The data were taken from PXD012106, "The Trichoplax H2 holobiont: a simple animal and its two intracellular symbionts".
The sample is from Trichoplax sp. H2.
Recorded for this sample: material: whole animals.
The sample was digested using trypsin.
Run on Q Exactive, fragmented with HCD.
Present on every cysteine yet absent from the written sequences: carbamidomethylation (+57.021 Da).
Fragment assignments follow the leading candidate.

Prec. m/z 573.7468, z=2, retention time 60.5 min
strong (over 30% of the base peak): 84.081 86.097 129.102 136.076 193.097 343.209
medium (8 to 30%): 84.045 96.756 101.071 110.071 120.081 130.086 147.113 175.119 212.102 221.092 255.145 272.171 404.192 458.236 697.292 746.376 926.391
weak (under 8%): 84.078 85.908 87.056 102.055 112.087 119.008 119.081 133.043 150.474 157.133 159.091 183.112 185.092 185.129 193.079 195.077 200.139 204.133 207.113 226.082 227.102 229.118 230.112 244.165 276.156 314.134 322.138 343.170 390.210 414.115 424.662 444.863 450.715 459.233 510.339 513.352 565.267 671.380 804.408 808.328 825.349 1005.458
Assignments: 84.045 = immonium E-H2O, 84.081 = immonium K-NH3, 87.056 = immonium N, 101.071 = immonium Q, 102.055 = immonium E, 120.081 = immonium F, 129.102 = y1-H2O, 130.086 = y1-NH3, 133.043 = immonium C(cam), 136.076 = immonium Y, 147.113 = y1, 193.097 = a2, 221.092 = b2, 276.156 = y2, 322.138 = b3, 697.292 = y5, 808.328 = y6-NH3, 825.349 = y6, 926.391 = y7
Potential peptides: {"GYTQCNFEK": 0.99}
Modified residues: only the fixed ones
Calculated mass: 1145.4812 Da
Intensity explained: 50%
Neutral mass: 1145.479 Da